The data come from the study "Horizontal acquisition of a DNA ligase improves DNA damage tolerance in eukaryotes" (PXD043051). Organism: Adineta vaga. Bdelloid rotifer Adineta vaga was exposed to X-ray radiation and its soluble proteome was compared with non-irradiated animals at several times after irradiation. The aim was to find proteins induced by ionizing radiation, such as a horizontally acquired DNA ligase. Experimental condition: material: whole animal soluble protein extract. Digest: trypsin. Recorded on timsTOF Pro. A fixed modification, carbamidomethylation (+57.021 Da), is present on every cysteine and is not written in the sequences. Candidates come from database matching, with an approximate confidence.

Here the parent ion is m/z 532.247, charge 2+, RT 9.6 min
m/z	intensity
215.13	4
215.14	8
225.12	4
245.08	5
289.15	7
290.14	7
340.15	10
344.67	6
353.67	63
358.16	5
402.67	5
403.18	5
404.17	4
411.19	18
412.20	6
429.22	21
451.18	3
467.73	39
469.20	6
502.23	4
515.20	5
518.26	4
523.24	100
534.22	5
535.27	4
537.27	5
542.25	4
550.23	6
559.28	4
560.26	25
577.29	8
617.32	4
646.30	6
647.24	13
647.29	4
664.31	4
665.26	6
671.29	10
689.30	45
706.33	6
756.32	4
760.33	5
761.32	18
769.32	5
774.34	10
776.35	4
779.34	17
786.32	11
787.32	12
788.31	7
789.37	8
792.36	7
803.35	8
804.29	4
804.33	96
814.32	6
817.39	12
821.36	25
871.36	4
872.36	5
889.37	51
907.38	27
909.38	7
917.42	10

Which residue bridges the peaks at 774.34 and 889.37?
It works out to 115.03, which fits aspartate (D) (residue mass 115.03).

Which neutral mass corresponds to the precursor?
1062.479 Da, obtained as 2 × (m/z − 1.00728).

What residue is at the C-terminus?
It is arginine (R).

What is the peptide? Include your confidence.
EIDEMRDR
Chance of being right: 0.99
Close rivals: none

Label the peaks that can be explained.
523.24 = prec-H2O^2+; 804.33 = y6-NH3; 353.67 = y5^2+; 889.37 = b7; 689.30 = y5-NH3; 467.73 = y7^2+; 821.36 = y6; 560.26 = y4-NH3; 429.22 = y3-NH3; 411.19 = y6^2+; 774.34 = b6; 917.42 = y7-NH3; 340.15 = b3-H2O; 577.29 = y4; 803.35 = y6-H2O; 215.14 = a2; 290.14 = y2; 289.15 = y4^2+; 344.67 = y5-H2O^2+; 706.33 = y5; 469.20 = b4-H2O; 358.16 = b3; 402.67 = y6-NH3^2+; 245.08 = DE internal; 403.18 = MRD internal; 559.28 = y4-H2O; 756.32 = b6-H2O; 871.36 = b7-H2O; 225.12 = b2-H2O

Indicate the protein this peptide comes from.
Myosin heavy chain (EDS130_LOCUS32064, A0A815FLX4, Adineta ricciae), residues 1141 to 1148 (other genes whose proteins hold it: 10).

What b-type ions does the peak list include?
b3, b6 and b7.